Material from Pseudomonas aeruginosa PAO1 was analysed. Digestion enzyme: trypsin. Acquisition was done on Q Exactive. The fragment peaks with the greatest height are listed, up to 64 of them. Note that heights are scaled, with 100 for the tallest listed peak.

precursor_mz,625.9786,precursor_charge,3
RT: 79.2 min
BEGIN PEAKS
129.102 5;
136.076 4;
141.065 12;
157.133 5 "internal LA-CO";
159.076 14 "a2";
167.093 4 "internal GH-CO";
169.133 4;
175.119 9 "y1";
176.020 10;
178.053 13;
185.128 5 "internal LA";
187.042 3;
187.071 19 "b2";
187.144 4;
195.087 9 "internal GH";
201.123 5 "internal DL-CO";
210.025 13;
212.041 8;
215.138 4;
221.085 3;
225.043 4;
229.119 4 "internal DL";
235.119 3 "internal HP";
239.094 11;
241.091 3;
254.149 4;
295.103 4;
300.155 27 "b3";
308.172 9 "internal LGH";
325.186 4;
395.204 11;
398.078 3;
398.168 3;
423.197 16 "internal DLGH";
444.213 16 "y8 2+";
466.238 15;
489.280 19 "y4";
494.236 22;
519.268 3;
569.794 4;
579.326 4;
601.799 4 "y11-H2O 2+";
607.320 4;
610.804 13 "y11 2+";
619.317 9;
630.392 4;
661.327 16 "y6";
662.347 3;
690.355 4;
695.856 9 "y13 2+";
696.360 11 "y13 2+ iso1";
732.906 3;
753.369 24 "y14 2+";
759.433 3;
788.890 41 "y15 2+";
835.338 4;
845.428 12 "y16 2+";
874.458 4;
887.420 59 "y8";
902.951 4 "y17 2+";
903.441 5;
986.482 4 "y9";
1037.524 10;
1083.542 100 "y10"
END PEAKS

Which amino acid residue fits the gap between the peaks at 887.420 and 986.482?
A residue mass of 99.068, that of valine (V), matches the observed gap of 99.062.

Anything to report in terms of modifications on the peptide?
None to report.

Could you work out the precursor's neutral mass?
Subtract 1.00728 from the m/z and multiply the result by 3: 1874.914 Da.

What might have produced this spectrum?
ADLADLGHPVPEGDQSVR (confidence 99%)
Probably mixed in: LTYDEVLDRK (2+, m/z 626.33): 215.138 -> b2; 630.392 -> y5; 759.433 -> y6; 874.458 -> y7; 1037.524 -> y8